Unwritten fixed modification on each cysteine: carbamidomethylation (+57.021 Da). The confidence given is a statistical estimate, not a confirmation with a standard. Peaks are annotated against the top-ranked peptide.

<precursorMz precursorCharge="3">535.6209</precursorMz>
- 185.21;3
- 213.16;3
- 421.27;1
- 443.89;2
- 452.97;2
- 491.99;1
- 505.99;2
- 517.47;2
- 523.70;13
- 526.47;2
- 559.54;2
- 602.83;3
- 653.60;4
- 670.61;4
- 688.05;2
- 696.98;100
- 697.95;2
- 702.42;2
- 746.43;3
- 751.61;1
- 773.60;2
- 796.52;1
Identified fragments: 602.83: y11(2+); 653.60: y12(2+); 696.98: y13(2+); 746.43: y14(2+); 213.16: b2; 688.05: y13-H2O(2+); 185.21: a2
Proposed peptides:
#1 LVSTSEGVITDKEAR (prob. 90%)
Modified residues: none
Chemical formula: C67H117N19O26
Theoretical neutral mass: 1603.8417 Da
Precursor mass error: -0.5 ppm
Intensity explained: 76%
Source protein: Small ribosomal subunit protein uS8 (rpsH, A6QJ78)
Taxon: Staphylococcus aureus

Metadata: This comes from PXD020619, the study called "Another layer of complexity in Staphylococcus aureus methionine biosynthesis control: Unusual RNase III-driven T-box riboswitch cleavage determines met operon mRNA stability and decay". The sample was taken from Staphylococcus aureus subsp. aureus str. Newman. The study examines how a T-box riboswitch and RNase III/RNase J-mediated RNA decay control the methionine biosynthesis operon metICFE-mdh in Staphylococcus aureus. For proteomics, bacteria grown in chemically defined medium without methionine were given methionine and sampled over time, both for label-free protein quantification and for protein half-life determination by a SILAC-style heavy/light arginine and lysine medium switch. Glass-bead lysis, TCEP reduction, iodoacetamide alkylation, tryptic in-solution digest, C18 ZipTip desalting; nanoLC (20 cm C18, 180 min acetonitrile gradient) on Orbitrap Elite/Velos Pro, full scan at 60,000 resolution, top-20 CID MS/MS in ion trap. Conditions of this sample: strain: Newman; material: cells; medium: chemically defined medium without methionine; treatment: methionine addition after methionine deprivation; dose: 10 mM methionine. Digestion enzyme: trypsin. Fragment tolerance: 0.5 m/z.